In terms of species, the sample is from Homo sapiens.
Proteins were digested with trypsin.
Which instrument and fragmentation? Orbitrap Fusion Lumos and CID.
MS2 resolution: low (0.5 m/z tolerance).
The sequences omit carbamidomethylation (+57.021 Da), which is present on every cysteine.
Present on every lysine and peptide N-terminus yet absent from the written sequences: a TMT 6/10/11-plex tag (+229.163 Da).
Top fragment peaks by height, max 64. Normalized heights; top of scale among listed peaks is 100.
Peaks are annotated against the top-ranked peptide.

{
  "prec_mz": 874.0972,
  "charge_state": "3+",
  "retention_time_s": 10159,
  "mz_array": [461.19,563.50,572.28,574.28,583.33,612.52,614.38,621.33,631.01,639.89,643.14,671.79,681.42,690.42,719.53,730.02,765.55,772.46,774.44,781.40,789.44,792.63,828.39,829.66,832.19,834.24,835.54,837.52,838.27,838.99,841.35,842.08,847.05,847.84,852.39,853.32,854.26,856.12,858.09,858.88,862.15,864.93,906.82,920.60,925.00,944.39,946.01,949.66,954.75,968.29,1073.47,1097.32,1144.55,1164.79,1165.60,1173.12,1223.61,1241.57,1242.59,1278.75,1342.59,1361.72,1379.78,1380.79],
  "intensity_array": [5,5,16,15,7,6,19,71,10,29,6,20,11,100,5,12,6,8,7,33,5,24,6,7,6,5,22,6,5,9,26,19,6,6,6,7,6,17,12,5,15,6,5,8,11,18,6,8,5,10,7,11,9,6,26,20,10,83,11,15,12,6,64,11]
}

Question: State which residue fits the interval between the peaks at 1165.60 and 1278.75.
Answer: They sit 113.15 apart, and that matches leucine or isoleucine (L/I) (residue mass 113.08).

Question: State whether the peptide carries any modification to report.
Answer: Yes, modified as follows: phosphorylation on S16.

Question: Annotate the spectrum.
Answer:
572.28,y(10)-H3PO4++
614.38,y(5)+
621.33,y(10)++
631.01,b(10)-H2O++
639.89,b(10)++
671.79,y(11)++
681.42,b(11)-H2O++
690.42,b(11)++
730.02,b(12)-H2O++
765.55,b(13)-H2O++
774.44,b(13)++
781.40,y(6)+
838.99,b(14)++
920.60,b(15)++
944.39,y(7)+
949.66,b(7)+
1073.47,y(8)+
1144.55,y(9)+
1165.60,b(9)+
1173.12,b(19)++
1223.61,b(20)++ or y(10)-H2O+
1241.57,y(10)+
1242.59,y(10)+ isotope
1278.75,b(10)+
1342.59,y(11)+
1361.72,b(11)-H2O+
1379.78,b(11)+
1380.79,b(11)+ isotope

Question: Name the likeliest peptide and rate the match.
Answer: AILGSYDSELTPAEYS(ph)PQLTR, 98%